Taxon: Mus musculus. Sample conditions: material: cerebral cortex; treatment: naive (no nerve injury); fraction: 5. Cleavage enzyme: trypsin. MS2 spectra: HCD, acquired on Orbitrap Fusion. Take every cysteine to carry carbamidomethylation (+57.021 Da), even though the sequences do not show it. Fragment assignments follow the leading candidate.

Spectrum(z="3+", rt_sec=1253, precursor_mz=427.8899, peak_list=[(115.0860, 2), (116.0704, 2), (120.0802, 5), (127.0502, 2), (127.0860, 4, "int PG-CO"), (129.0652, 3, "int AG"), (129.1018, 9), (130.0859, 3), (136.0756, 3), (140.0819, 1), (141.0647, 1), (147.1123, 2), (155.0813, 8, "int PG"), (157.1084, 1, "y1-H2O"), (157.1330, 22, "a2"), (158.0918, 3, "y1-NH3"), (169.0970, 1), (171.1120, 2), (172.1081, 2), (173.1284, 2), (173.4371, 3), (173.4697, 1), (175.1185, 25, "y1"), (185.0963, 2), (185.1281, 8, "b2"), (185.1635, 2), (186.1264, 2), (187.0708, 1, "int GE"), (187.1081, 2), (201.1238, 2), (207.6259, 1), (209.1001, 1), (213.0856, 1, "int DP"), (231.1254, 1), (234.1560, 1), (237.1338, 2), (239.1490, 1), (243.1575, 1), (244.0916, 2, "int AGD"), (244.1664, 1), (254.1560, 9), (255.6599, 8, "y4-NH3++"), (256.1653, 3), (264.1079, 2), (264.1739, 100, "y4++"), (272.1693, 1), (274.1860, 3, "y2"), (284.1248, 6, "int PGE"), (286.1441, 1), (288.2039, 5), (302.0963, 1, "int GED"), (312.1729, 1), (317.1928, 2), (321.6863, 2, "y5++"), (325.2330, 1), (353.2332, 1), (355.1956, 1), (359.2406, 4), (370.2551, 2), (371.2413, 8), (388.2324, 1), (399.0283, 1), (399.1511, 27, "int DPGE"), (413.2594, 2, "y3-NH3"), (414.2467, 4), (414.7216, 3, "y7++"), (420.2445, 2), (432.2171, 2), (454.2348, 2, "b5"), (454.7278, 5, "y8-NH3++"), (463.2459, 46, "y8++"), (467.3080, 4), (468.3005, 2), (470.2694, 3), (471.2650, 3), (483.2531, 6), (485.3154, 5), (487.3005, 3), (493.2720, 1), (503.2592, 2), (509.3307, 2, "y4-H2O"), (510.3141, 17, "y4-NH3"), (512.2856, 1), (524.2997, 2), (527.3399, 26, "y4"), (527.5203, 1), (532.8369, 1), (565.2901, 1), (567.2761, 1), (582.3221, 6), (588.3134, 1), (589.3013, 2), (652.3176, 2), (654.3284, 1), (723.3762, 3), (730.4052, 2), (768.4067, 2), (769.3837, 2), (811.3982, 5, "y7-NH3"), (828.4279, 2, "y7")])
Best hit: LAGDPGEDPRVR, 0.99
Elemental formula: C53H88N18O19 | Error: +0.4 ppm | Matched intensity: 66% | Cleavages seen: 7 of 11 | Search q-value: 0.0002 | From protein: Chronophin (Pdxp, P60487) | Precursor neutral mass: 1280.648 Da | Order not shown by the fragments: L1-A2, G3-D4, G6-E7, P9-R10